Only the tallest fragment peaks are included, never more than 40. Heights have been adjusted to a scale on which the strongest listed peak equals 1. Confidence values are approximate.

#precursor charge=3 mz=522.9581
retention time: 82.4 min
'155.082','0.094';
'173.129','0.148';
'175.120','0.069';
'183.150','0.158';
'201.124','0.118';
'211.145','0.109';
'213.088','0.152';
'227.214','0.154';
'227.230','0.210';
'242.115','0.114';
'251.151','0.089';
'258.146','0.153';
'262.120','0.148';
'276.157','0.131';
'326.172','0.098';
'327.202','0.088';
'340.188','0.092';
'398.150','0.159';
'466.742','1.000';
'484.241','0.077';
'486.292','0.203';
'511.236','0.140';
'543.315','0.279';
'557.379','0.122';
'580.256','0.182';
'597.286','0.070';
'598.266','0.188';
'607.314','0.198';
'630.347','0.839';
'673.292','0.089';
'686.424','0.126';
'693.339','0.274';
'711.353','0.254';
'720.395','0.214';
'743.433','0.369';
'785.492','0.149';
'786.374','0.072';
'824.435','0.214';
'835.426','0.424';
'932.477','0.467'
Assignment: MQ(deam)HLSLLLSGPLEK [95%]
Modified residues: deamidation on Q2
Chemical formula: C70H119N17O21S
Explained intensity: 52%
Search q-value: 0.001
Protein's organism: Danio rerio
Measured neutral mass: 1565.852 Da
Annotation: 155.082: internal-GP, 173.129: internal-LS-CO, 183.150: internal-PL-CO, 201.124: internal-LS, 211.145: internal-PL, 242.115: internal-SGP, 251.151: internal-HL, 258.146: y2-H2O+, 276.157: y2+, 340.188: internal-PLE, 398.150: b3+, 486.292: y4+, 511.236: b4+, 543.315: y5+, 580.256: b5-H2O+, 598.266: b5+, 630.347: y6+, 693.339: b6-H2O+, 711.353: b6+, 743.433: y7+, 824.435: b7+

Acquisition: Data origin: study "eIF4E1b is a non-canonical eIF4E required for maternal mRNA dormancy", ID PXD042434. Sample organism: Danio rerio. enzyme=trypsin. Note that fragmentation was by HCD.